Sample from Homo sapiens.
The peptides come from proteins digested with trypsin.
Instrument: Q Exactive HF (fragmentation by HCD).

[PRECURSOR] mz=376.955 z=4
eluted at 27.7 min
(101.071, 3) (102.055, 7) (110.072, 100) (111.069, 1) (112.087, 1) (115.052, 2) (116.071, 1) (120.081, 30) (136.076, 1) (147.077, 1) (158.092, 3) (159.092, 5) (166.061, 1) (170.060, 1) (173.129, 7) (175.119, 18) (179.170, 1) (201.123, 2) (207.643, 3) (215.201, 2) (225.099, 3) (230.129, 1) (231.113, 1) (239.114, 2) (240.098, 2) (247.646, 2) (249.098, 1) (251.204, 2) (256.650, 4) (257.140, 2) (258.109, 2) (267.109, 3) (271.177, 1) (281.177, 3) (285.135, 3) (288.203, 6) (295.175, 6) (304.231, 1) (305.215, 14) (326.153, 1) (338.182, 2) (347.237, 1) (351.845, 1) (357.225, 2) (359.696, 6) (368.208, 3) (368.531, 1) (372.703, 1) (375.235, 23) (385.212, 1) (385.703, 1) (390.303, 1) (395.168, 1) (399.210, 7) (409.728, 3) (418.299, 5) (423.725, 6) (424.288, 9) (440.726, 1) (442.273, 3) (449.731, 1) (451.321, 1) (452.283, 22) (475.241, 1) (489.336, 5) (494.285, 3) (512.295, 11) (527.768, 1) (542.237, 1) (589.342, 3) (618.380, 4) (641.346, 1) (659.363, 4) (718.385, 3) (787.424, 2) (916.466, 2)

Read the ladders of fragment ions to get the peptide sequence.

The precursor's neutral mass is 1503.791 Da, given m/z 376.955 and charge 4+.

y ladder, starting at 19.018 for water plus a proton, read from the C-terminus:
y1 175.119: +156.101 = R
y2 288.203: +113.084 = L/I
y3 375.235: +87.032 = S
y4 512.295: +137.060 = H
y5 659.363: +147.068 = F
y6 787.424: +128.061 = Q
y7 916.466: +129.042 = E
Beyond the last y ion, up to the whole peptide (MH+): 588.33 = a mass that would fit F + H, after taking off the terminal +304.21

b ladder (N-terminus first), start = proton (1.007):
b1 452.283: +451.276 = F with the terminal +304.21
b2 589.342: +137.059 = H
b3 718.385: +129.043 = E

The matched peptide reads (+304.21)-FHEQFHSLR and has a calculated mass of 1503.791 Da. Note that the steps do not separate L from I.

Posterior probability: 99%
Annotated peaks: 101.071 [imm(Q)], 102.055 [imm(E)], 110.072 [imm(H)], 112.087 [imm(R-NH3)], 120.081 [imm(F)], 158.092 [y1-NH3+], 173.129 [SL-CO internal], 175.119 [y1+], 201.123 [SL internal], 225.099 [HS internal], 239.114 [HE-CO internal], 240.098 [EQ-H2O internal], 247.646 [y4-H2O++], 249.098 [HE-H2O internal], 256.650 [y4++], 257.140 [FH-CO internal], 258.109 [EQ internal], 267.109 [HE internal], 271.177 [y2-NH3+], 285.135 [FH internal], 288.203 [y2+], 295.175 [b2++], 305.215 [cleaved tag], 338.182 [HSL internal], 351.845 [y8+++], 357.225 [y3-H2O+], 359.696 [b3++], 375.235 [y3+], 385.212 [y6-H2O++], 385.703 [y6-NH3++], 395.168 [HEQ internal], 423.725 [b4++], 424.288 [a1+], 449.731 [y7-H2O++], 452.283 [b1+], 494.285 [y4-H2O+], 512.295 [y4+], 542.237 [HEQF internal], 589.342 [b2+], 641.346 [y5-H2O+], 659.363 [y5+], 718.385 [b3+], 787.424 [y6+], 916.466 [y7+]